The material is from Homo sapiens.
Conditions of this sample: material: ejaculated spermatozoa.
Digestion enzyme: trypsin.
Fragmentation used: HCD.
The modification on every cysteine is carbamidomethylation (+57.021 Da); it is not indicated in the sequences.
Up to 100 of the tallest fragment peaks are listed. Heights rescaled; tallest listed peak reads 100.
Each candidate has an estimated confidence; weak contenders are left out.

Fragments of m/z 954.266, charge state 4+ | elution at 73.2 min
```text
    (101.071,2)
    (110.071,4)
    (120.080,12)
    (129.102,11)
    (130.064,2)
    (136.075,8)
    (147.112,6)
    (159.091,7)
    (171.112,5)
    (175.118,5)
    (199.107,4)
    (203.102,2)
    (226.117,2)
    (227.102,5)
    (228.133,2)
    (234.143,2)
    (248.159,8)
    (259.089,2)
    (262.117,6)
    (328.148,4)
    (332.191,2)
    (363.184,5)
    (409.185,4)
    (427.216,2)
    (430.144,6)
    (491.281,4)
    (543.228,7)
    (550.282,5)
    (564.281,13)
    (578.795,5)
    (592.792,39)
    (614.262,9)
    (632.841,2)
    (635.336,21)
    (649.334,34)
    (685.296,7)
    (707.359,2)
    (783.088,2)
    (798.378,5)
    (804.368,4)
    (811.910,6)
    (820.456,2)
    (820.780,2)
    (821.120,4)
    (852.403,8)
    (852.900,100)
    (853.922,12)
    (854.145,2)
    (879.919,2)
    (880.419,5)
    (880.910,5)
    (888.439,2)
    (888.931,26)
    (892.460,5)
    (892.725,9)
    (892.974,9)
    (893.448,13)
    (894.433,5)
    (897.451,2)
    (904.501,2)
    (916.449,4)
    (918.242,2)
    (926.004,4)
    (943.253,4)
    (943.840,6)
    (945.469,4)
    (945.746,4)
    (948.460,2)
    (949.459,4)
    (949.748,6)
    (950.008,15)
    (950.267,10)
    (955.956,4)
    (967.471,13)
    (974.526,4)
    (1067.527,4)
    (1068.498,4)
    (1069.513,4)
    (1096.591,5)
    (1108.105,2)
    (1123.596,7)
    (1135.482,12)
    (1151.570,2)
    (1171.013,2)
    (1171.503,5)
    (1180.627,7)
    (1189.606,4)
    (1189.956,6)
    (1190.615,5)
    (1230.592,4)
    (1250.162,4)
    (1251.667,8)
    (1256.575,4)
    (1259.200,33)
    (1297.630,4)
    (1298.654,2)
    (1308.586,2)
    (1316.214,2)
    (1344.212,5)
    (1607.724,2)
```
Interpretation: IRGTSYQSPHGIPIDLLDRLLIVSTTPYSEKDTK (fairly confident, 90%)
Monoisotopic mass: 3813.0313 Da; Backbone bonds with an ion: 13 of 33; Protein's organism: Homo sapiens; Stretches of unproven order: I1-S8, P9-H10, P13-D15, L16-D18, R19-I22, V23-T26, P27-Y28, S29-E30
Interpreted peaks: 101.07 immonium Q; 110.07 immonium H; 129.10 y1-H2O; 136.08 immonium Y; 147.11 y1; 248.16 y2; 363.18 y3; 491.28 y4; 564.28 b10^2+; 592.79 b11^2+; 649.33 b12^2+; 707.36 y6; 811.91 b15^2+; 820.46 b22^3+; 852.40 y7-H2O; 893.45 b8; 926.00 y16^2+; 949.46 y8-H2O; 949.75 parent-H2O^4+; 950.01 parent-NH3^4+; 950.27 parent-NH3^4+ isotope; 967.47 y8; 974.53 y26^3+; 1096.59 y19^2+; 1108.11 b20-H2O^2+; 1151.57 y10-H2O; 1259.20 y22^2+